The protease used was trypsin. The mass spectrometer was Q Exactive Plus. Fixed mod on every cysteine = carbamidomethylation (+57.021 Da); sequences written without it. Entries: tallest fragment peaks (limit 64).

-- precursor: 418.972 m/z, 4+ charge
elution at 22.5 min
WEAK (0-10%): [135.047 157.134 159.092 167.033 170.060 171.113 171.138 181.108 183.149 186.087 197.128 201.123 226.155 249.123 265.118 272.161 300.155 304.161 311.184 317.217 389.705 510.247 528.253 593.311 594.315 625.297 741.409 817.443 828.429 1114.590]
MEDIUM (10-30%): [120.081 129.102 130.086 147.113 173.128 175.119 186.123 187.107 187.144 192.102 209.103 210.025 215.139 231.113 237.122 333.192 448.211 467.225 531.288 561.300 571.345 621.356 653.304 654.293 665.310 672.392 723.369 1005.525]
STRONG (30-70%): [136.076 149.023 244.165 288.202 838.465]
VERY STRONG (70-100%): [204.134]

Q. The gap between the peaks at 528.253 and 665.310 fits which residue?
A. A difference of 137.057 is observed; it matches histidine (H), residue mass 137.059.

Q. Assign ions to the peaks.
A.
y1 +R: 175.119
y2 +L: 288.202
y5 +GAD: 531.288
b2 +HA: 209.103
b5 +FAT: 528.253
b6 +H: 665.310
b7++ +L: 389.705
b9 +LN: 1005.525
b5-H2O: 510.247
a2: 181.108
imm F: 120.081

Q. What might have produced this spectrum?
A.
#1 HAFATHLLNHGADLR: firm, 99%

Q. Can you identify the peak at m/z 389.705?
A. You are looking at b7++ at m/z 389.705, which corresponds to the first 7 residues (HAFATHL), charge 2+.

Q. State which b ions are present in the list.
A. b2, b5, b6, b7 and b9.

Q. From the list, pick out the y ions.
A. y1, y2 and y5.

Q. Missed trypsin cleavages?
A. None were missed.